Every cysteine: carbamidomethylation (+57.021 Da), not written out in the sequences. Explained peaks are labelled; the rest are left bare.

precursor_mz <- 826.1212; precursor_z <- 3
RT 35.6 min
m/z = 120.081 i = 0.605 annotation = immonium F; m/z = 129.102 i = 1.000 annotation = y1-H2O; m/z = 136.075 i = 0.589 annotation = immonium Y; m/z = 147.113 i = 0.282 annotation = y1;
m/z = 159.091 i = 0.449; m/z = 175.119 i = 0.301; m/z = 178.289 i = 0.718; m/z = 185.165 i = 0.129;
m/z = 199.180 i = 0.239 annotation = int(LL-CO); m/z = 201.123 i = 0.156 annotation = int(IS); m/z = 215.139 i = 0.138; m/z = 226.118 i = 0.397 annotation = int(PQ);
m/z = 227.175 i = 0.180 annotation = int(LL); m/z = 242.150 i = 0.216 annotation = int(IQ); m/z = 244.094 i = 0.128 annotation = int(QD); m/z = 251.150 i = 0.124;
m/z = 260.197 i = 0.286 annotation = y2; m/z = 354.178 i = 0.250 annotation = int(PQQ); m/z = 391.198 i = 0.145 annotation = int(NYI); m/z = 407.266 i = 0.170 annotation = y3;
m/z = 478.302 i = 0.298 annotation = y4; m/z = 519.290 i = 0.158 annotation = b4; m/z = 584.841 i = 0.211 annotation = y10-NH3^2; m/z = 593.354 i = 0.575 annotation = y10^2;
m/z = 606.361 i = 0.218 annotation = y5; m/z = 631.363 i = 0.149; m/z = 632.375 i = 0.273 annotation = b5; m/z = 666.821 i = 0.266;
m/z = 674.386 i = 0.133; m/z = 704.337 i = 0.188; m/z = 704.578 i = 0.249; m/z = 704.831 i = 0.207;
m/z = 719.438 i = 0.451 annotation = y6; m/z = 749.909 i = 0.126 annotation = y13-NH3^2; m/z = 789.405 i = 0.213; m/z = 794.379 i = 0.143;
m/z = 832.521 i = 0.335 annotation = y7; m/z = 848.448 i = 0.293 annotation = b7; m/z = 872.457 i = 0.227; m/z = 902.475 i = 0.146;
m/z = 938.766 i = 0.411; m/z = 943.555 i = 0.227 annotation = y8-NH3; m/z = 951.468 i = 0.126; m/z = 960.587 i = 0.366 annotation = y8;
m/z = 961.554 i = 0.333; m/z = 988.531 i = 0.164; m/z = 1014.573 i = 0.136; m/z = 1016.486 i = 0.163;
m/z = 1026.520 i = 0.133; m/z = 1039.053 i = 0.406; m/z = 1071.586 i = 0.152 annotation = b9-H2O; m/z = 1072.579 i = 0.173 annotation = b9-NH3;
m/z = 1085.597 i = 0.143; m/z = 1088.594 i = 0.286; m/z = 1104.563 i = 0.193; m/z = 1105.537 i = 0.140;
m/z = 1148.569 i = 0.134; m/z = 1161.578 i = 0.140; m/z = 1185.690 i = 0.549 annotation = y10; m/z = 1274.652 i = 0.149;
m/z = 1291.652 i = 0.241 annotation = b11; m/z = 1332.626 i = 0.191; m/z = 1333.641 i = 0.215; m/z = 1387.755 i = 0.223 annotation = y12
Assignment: LKNYISEIQDSPQQLLQAFLK
Conf.: 99%
Modifications: none; Molecular formula: C113H182N28O34; Calculated mass: 2475.3373 Da; Bond coverage: 13 of 20; Source protein: Cytoplasmic dynein 2 heavy chain 1 (Dync2h1, Q45VK7); Protein positions: 403-423; Organism: Mus musculus

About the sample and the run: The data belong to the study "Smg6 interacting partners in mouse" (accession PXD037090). The sample was taken from Mus musculus. Conditions of this sample: material: chromatoid body from testis; genotype: Smg6 germ-cell conditional knockout (Ngn3-Cre); extract: DDX4 immunoprecipitation (chromatoid body isolation). The proteins had been digested by trypsin. Fragmentation by HCD; spectra measured on LTQ Orbitrap Elite.